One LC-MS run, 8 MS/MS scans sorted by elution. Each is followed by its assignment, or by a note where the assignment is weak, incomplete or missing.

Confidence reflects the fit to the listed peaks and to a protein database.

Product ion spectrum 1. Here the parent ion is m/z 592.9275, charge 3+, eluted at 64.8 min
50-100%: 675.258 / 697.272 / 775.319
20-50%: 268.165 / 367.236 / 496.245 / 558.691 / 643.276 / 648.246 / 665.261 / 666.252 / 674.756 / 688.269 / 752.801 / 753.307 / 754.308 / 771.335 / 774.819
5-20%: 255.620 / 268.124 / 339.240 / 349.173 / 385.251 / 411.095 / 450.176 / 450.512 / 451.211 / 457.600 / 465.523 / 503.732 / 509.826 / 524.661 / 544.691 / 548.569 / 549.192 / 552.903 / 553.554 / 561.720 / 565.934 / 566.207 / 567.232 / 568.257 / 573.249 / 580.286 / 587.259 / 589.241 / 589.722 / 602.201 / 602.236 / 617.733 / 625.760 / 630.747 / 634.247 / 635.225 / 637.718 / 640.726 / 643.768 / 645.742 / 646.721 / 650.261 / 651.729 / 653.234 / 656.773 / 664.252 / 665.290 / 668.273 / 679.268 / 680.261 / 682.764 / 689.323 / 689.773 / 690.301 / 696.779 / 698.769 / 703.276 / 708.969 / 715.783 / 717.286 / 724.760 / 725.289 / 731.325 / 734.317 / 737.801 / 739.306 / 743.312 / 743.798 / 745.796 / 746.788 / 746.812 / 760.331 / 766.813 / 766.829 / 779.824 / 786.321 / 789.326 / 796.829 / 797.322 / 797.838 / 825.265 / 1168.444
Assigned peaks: 349.173 y3 +DSK | 496.245 y4 +F | 643.276 y5 +M(ox) | 771.335 y6 +Q | 648.246 y10²⁺ | 696.779 y11²⁺ +P | 796.829 y13²⁺ +TV | 664.252 b6 | 754.308 y6-NH3 | 268.165 b3-H2O | 367.236 b4-H2O | 587.259 precursor-NH3³⁺
Proposed peptide: ALTVPELTQQM(ox)FDSK + an iron(III) ion in place of three protons (+52.911 Da) (site open) (90%)

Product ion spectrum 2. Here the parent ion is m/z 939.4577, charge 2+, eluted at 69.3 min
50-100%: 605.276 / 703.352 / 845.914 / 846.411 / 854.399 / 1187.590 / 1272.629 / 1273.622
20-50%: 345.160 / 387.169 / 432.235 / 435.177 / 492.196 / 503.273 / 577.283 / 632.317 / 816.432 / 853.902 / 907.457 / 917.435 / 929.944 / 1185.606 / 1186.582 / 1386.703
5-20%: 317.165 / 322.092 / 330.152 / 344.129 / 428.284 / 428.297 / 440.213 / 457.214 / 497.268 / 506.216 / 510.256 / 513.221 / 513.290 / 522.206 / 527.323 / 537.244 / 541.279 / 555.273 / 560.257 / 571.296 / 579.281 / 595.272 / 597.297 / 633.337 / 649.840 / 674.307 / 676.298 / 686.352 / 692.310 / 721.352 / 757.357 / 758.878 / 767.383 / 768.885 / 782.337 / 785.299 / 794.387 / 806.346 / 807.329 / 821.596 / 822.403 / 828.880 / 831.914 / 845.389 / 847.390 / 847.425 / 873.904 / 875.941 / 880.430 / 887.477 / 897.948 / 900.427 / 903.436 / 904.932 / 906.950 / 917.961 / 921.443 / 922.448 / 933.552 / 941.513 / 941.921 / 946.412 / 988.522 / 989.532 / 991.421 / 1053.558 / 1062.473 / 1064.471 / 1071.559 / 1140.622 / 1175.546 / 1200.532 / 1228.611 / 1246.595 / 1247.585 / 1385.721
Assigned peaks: 432.235 y3 +WAR | 503.273 y4 +A | 632.317 y5 +E | 703.352 y6 +A | 816.432 y7 +I | 887.477 y8 +A | 988.522 y9 +T | 1186.582 y11 +N(-nh3)T | 1273.622 y12 +S | 1386.703 y13 +L | 767.383 y14²⁺ +M(ox) | 854.399 y15²⁺ +C(pam) | 345.160 b3 +AVC(pam) | 492.196 b4 +M(ox) | 605.276 b5 +L | 692.310 b6 +S | 991.421 b9 +N(-nh3)TT | 1062.473 b10 +A | 1175.546 b11 +I | 1246.595 b12 +A | 1071.559 y10-H2O | 845.389 y15-H2O²⁺ | 541.279 b5-CH4SO | 674.307 b6-H2O | 317.165 a3 | 577.283 a5 | 387.169 int EAW | 435.177 int C(pam)M(ox)L | 522.206 int C(pam)M(ox)LS
Proposed peptide: AVC(pam)M(ox)LSN(-nh3)TTAIAEAWAR (75%)

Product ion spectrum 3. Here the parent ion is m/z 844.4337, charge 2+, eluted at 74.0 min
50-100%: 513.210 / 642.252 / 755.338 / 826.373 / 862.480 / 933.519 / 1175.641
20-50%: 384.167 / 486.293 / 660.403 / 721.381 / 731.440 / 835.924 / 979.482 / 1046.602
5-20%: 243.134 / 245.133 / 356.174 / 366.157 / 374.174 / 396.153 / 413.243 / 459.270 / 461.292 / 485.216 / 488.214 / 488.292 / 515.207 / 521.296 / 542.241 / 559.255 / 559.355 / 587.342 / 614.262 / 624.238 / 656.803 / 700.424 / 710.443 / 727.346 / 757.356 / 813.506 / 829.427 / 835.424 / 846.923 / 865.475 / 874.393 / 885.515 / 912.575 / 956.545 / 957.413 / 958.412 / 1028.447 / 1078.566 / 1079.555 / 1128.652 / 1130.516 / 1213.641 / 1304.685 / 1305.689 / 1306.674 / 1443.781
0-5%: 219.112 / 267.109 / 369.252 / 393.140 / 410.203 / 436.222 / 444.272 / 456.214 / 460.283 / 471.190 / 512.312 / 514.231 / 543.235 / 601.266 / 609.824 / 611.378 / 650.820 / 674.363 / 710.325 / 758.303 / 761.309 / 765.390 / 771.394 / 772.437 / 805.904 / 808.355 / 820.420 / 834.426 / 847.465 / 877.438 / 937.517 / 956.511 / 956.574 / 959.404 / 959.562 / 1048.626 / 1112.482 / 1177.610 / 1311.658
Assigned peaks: 460.283 y4 | 559.355 y5 +V | 660.403 y6 +T | 731.440 y7 +A | 862.480 y8 +M | 933.519 y9 +A | 1046.602 y10 +I | 1175.641 y11 +E | 1028.447 b9 | 808.355 b7-H2O | 835.424 precursor-H2O²⁺ | 835.924 precursor-H2O²⁺ 13C
Proposed peptide: YTPEEIAMATVTALR with a sodium ion in place of a proton (+21.982 Da) (unlocalised) (90%)

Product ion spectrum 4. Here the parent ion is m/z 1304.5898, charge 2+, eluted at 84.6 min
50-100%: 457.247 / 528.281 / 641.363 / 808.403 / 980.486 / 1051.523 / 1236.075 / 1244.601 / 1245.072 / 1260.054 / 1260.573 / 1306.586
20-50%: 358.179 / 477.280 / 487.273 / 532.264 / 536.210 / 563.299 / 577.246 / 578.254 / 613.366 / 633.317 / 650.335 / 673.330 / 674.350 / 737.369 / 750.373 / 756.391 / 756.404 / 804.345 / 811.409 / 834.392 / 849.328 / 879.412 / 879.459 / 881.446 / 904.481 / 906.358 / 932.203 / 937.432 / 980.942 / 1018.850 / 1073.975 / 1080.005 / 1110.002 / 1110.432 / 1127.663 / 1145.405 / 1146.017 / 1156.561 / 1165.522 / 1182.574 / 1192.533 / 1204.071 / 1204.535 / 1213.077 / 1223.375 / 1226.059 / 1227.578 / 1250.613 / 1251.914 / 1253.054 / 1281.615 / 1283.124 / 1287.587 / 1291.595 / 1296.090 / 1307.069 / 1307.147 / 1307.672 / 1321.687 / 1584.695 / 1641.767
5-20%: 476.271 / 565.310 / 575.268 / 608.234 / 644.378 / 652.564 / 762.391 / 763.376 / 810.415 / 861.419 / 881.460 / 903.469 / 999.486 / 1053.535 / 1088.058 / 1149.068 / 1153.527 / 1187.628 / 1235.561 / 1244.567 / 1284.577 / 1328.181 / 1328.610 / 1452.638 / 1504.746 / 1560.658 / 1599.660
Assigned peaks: 476.271 y4 | 563.299 y5 +S | 650.335 y6 +S | 737.369 y7 +S | 808.403 y8 +A | 879.459 y9 +A | 980.486 y10 +T | 1051.523 y11 +A | 1584.695 y15 | 578.254 b4 | 762.391 b6 +AL | 1153.527 b9 +DFE | 633.317 y6-NH3 | 861.419 y9-H2O | 1296.090 precursor-NH3²⁺
Proposed peptide: (fo)-LC(pam)YVALDFEQEM(ox)ATAASSSSLEK (75%)

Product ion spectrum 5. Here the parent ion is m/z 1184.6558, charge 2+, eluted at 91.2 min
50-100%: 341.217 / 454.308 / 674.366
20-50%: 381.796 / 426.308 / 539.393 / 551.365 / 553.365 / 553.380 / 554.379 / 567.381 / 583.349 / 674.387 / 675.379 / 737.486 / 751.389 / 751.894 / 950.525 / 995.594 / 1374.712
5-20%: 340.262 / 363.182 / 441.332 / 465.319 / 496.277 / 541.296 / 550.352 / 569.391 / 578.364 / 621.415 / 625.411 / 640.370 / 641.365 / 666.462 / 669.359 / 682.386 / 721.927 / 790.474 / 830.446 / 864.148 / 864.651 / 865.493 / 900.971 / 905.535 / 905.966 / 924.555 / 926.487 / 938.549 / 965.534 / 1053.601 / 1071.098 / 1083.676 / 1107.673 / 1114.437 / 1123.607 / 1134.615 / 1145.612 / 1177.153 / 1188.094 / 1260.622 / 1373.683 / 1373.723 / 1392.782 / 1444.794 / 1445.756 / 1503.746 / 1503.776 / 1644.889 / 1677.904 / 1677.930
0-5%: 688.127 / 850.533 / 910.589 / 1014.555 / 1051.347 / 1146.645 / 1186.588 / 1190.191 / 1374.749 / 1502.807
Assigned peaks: 363.182 y3 +SEK | 674.366 y6 +PIT | 1374.712 y12 | 1445.756 y13 +A | 751.894 y14²⁺ +G | 1014.555 y19²⁺ | 1071.098 y20²⁺ +I | 341.217 b3 +LNI | 454.308 b4 +I | 567.381 b5 +I | 666.462 b6 +V | 737.486 b7 +A | 1107.673 b11 | 550.352 b5-NH3 | 905.535 b9-H2O | 1677.904 b16-NH3 | 426.308 a4 | 539.393 a5 | 340.262 int III
Proposed peptide: LNIIIVAEGAIDTQ(deam)NKPITSEK (35%); else LNIIIVAEGAIDTQN(deam)KPITSEK (30%); else LNIIIVAEGAIDTQNKPITSEK via the M+1 peak (5%)

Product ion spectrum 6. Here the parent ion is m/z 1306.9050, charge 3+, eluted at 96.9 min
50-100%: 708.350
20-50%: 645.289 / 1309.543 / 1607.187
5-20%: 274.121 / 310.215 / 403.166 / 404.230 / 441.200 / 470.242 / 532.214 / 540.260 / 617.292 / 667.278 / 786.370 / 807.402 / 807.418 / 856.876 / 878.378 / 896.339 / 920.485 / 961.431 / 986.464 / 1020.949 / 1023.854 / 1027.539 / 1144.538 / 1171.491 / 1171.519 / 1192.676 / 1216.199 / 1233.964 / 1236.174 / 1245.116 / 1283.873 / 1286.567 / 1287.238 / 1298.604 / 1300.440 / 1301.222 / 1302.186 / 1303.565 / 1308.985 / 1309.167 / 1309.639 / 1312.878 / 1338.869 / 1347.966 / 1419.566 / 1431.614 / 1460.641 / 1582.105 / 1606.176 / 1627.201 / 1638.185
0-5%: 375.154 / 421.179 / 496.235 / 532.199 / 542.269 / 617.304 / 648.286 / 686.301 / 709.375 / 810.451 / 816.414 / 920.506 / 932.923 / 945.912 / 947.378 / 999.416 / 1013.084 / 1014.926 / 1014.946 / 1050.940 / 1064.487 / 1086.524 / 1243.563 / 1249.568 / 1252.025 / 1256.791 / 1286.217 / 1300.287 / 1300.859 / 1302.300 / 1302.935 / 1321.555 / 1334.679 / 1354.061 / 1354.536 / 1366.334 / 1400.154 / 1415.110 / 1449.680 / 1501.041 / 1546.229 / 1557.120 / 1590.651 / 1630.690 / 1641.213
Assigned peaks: 540.260 y4 | 708.350 y6 +PA | 807.418 y7 +V | 920.506 y8 +L | 1020.949 y18²⁺ | 1243.563 y23²⁺ | 1431.614 y26²⁺ +NFD | 274.121 b2 +C(pam)V | 403.166 b3 +E | 532.214 b4 +E | 645.289 b5 +L | 1171.519 b9 | 1301.222 precursor-NH3³⁺ | 310.215 int LVP
Proposed peptide: C(pam)VEELPEWNFDGSSTLQSEGSNSDMYLVPAAM(ox)FR with a sodium ion in place of a proton (+21.982 Da) (unlocalised) (40%)

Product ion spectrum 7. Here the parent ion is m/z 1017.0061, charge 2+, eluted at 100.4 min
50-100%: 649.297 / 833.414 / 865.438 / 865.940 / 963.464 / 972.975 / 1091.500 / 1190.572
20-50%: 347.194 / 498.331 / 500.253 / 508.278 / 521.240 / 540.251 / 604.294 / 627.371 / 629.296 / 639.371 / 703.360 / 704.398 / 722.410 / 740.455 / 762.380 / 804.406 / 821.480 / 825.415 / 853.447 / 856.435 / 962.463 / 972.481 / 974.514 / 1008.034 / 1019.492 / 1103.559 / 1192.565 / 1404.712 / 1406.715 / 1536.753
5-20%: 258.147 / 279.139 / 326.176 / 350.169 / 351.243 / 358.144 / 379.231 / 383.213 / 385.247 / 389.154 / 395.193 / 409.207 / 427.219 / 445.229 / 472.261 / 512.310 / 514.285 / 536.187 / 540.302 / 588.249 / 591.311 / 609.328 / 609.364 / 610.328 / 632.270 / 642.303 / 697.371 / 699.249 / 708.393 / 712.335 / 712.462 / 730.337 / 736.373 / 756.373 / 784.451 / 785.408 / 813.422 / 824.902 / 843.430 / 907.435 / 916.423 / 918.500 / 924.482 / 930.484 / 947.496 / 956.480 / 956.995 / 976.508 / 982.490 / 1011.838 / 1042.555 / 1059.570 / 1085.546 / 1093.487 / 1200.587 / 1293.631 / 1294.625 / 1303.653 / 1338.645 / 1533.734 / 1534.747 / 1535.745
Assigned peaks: 347.194 y3 +AEK | 521.240 y4 +C(pam) | 649.297 y5 +Q | 762.380 y6 +I | 833.414 y7 +A | 962.463 y8 +E | 1091.500 y9 +E | 1190.572 y10 +V | 1303.653 y11 +L | 1404.712 y12 +T | 1533.734 y13 +E | 500.253 b4 | 629.296 b5 +E | 730.337 b6 +T | 843.430 b7 +L | 1200.587 b10 +VEE | 258.147 y2-H2O | 632.270 y5-NH3 | 712.335 b6-H2O | 825.415 b7-H2O | 924.482 b8-H2O | 472.261 a4 | 963.464 y8 13C | 1534.747 y13 13C | 1535.745 y13 13C2 | 1536.753 y13 13C3
Proposed peptide: IC(pam)P(ox)VETLVEEAIQC(pam)AEK (55%)

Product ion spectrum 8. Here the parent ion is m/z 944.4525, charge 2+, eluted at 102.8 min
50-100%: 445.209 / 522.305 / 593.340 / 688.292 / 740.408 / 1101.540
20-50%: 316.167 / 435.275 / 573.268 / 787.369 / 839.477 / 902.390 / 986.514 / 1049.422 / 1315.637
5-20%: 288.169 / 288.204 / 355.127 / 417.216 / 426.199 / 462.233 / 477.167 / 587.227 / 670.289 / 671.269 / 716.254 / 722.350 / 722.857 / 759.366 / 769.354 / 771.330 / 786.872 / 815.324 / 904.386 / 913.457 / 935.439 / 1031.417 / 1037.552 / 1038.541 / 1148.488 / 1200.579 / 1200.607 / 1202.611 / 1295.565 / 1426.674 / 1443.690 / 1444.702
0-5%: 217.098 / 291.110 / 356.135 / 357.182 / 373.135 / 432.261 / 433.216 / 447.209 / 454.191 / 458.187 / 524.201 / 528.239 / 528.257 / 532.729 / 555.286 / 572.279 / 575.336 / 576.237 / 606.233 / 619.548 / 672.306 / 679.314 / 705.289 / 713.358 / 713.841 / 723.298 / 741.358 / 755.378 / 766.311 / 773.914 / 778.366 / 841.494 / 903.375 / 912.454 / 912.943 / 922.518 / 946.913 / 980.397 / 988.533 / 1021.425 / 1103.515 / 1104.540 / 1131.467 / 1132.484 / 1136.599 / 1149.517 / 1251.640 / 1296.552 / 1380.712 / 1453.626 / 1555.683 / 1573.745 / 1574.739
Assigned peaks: -
Proposed peptide: unidentified

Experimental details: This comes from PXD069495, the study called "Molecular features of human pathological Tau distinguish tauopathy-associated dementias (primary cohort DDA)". The analysed material came from Homo sapiens. The sample: material: cerebral cortex; clinical group: chronic traumatic encephalopathy; extract: sarkosyl-insoluble fraction. Protein digestion was performed with trypsin. Spectra were acquired on timsTOF Pro.